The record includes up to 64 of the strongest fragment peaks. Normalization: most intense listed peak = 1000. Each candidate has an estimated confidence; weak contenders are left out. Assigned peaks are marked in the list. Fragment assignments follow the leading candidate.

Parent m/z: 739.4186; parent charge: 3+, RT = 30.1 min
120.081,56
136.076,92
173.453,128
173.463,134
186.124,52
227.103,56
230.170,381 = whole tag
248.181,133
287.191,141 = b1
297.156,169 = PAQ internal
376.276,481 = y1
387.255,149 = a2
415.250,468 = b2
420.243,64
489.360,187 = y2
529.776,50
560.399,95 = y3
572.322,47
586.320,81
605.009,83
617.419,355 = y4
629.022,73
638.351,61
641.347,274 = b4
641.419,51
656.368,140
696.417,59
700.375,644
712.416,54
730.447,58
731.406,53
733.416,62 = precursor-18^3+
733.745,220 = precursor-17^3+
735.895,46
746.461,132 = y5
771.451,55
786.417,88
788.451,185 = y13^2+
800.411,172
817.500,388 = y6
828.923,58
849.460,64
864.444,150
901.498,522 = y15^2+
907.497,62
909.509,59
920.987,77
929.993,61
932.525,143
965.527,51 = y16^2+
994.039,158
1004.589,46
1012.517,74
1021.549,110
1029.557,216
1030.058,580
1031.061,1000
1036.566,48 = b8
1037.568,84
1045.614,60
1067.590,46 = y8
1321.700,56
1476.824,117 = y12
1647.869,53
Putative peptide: (tmt)-GQPEVPAQLLDAEGAIK(tmt) with a sodium ion in place of a proton (+21.982 Da); the site is not settled [90%]
From protein: Calcium-binding tyrosine phosphorylation-regulated protein (CABYR, O75952)
Position in protein: 394-410
Taxon: Homo sapiens

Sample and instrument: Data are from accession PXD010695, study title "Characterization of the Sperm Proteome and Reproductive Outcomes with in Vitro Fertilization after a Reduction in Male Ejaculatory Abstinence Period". The analysed material came from Homo sapiens. Recorded for this sample: material: sperm from semen; clinical group: normal. Cleavage enzyme: trypsin. Peptides were fragmented with HCD and the spectra were recorded on Orbitrap Fusion.